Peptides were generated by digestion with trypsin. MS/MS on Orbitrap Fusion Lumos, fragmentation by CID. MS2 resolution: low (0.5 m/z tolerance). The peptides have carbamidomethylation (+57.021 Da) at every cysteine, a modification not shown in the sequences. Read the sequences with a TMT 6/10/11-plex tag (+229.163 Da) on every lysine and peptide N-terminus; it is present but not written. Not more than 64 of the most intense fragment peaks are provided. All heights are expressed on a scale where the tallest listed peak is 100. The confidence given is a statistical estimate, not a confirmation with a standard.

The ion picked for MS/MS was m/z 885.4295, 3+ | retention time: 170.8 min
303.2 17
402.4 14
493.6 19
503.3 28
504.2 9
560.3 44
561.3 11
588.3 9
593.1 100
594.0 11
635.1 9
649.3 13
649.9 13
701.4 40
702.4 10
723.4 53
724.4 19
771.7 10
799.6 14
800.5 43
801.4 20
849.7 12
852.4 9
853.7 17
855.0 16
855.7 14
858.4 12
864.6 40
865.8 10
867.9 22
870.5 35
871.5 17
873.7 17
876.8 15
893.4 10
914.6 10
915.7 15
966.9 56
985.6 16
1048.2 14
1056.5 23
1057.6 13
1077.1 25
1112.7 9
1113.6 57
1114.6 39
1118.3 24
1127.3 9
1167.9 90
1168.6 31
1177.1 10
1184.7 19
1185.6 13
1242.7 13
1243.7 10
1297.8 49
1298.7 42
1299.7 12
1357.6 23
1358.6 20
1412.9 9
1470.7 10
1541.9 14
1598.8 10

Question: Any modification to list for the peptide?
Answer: Yes, the following: oxidation on M16.

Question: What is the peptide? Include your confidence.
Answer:
  DGDAIVNAQAIDEGWM[Oxidation]YGTVQR | 0.99

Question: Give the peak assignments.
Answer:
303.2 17 y2
402.4 14 y3 or b2
493.6 19 ?
503.3 28 y4
504.2 9 y4 isotope
560.3 44 y5
561.3 11 y5 isotope
588.3 9 b4
593.1 100 b10 2+
594.0 11 ?
635.1 9 ?
649.3 13 b11 2+
649.9 13 ?
701.4 40 b5
702.4 10 b5 isotope
723.4 53 y6
724.4 19 y6 isotope
771.7 10 b13 2+ or y13 2+
799.6 14 ?
800.5 43 b6
801.4 20 b6 isotope
849.7 12 ?
852.4 9 y7-H2O
853.7 17 ?
855.0 16 ?
855.7 14 ?
858.4 12 ?
864.6 40 ?
865.8 10 ?
867.9 22 ?
870.5 35 y7
871.5 17 y7 isotope
873.7 17 ?
876.8 15 ?
893.4 10 ?
914.6 10 b7
915.7 15 ?
966.9 56 b16 2+
985.6 16 b8
1048.2 14 b17 2+
1056.5 23 y8
1057.6 13 y8 isotope
1077.1 25 ?
1112.7 9 ?
1113.6 57 y9 or b9
1114.6 39 ?
1118.3 24 y20-H2O 2+ or b19-H2O 2+
1127.3 9 y20 2+ or b19 2+
1167.9 90 b20-H2O 2+
1168.6 31 ?
1177.1 10 ?
1184.7 19 b10
1185.6 13 b10 isotope
1242.7 13 y10
1243.7 10 y10 isotope
1297.8 49 b11
1298.7 42 b11 isotope
1299.7 12 ?
1357.6 23 y11
1358.6 20 y11 isotope
1412.9 9 b12
1470.7 10 y12
1541.9 14 b13 or y13
1598.8 10 b14